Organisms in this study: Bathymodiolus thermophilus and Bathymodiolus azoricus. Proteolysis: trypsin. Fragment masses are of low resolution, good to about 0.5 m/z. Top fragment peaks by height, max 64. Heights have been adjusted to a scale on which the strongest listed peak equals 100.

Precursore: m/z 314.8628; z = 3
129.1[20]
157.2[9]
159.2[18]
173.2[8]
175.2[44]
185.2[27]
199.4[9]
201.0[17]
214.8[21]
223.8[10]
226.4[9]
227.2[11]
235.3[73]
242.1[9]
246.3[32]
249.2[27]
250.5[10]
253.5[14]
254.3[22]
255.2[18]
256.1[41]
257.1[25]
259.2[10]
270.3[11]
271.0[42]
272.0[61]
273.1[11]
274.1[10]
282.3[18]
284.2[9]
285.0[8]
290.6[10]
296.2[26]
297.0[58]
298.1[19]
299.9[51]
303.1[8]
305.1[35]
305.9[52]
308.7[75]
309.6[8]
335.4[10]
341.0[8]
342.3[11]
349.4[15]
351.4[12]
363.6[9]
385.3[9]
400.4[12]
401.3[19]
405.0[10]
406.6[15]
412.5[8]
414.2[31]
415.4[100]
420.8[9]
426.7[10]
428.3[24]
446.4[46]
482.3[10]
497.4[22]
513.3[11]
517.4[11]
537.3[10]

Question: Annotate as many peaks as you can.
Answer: {"175.2": "y1 +R", "246.3": "y2 +A", "446.4": "y4 +EA", "223.8": "y4++", "517.4": "y5 +A", "259.2": "y5++", "351.4": "y7++ +AL", "415.4": "y8++ +K", "497.4": "b5", "249.2": "b5++", "349.4": "b7++ +EA", "157.2": "y1-H2O or b3++"}

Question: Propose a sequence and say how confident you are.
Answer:
1) IKALAEAAR (prob. 0.99)

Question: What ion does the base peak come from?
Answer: Ion y8++ is the peak at m/z 415.4: the last 8 residues (KALAEAAR), charge 2+.

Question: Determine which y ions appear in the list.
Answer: y1, y2, y4, y5, y7 and y8.

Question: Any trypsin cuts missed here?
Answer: Yes; the enzyme missed 1, after K2.